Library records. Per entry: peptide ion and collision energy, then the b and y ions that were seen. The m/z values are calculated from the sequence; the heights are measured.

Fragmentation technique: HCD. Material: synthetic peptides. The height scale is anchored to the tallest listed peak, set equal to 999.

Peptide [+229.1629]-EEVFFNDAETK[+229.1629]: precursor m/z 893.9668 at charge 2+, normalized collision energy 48
359.213 609 b1
376.276 150 y1
477.323 140 y2
488.255 999 b2
587.324 290 b3
606.366 30 y3
677.403 70 y4
734.392 120 b4
792.430 10 y5
881.461 20 b5
1110.531 30 b7

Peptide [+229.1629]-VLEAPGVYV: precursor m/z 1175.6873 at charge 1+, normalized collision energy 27
329.239 100 b1
442.323 120 b2
534.292 160 y5
571.365 430 b3
605.329 60 y6
642.402 999 b4
739.455 30 b5
796.477 80 b6
847.456 10 y8
895.545 390 b7
1058.608 180 b8

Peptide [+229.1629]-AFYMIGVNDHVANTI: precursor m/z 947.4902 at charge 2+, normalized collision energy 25
301.207 30 b1
448.276 20 b2
517.298 30 y5
611.339 40 b3
654.357 60 y6
689.345 659 b10^2
738.879 999 b11^2
742.380 50 b4
769.384 40 y7
774.398 729 b12^2
831.419 589 b13^2
855.464 130 b5
881.943 490 b14^2
883.427 40 y8
912.485 40 b6
1011.553 50 b7
1039.517 70 y10
1240.623 120 b9
1283.641 20 y12
1377.682 40 b10